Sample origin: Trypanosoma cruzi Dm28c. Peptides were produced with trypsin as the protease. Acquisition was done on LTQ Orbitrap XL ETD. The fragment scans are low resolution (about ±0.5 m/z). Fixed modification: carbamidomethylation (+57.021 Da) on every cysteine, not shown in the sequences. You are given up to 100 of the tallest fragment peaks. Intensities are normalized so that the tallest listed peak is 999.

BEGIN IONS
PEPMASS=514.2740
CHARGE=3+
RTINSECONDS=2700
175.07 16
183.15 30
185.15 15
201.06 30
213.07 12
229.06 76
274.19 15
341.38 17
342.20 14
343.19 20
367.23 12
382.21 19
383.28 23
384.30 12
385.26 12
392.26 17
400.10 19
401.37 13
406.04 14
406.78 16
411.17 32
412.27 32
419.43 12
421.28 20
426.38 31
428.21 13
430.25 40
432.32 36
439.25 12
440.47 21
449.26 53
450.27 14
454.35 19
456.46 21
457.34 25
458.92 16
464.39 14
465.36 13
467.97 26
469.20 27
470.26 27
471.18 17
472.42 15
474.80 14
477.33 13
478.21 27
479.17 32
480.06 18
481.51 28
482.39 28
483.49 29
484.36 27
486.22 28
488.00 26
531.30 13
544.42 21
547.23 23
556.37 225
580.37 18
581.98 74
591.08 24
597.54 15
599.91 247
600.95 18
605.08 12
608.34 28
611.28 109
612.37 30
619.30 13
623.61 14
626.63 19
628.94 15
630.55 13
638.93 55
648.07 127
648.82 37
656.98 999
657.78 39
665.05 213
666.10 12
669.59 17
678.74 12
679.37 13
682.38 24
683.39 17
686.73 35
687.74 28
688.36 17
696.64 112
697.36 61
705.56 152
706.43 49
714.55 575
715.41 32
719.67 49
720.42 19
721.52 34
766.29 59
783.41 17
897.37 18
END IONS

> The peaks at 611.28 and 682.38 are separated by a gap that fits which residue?
Gap 71.10: alanine (A), residue mass 71.04.

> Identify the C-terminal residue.
That is arginine (R).

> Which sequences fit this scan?
#1 IDNSTINTALSHVR | 99%

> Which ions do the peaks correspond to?
656.98 -> y12(2+), 714.55 -> y13(2+), 599.91 -> y11(2+), 556.37 -> y10(2+), 705.56 -> y13-H2O(2+), 648.07 -> y12-H2O(2+), 611.28 -> y5, 229.06 -> b2, 449.26 -> y8(2+), 411.17 -> y3, 201.06 -> a2, 612.37 -> y5 13C, 682.38 -> y6, 343.19 -> b3

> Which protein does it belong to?
Large ribosomal subunit protein uL6 alpha-beta domain-containing protein (ECC02_000339, A0A7J6YML0), residues 93 to 106 (not unique: other genes encoding it, 3).

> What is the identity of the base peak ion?
m/z 656.98 is y12(2+): the last 12 residues (NSTINTALSHVR), charge 2+.

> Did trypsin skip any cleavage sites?
Count: 0.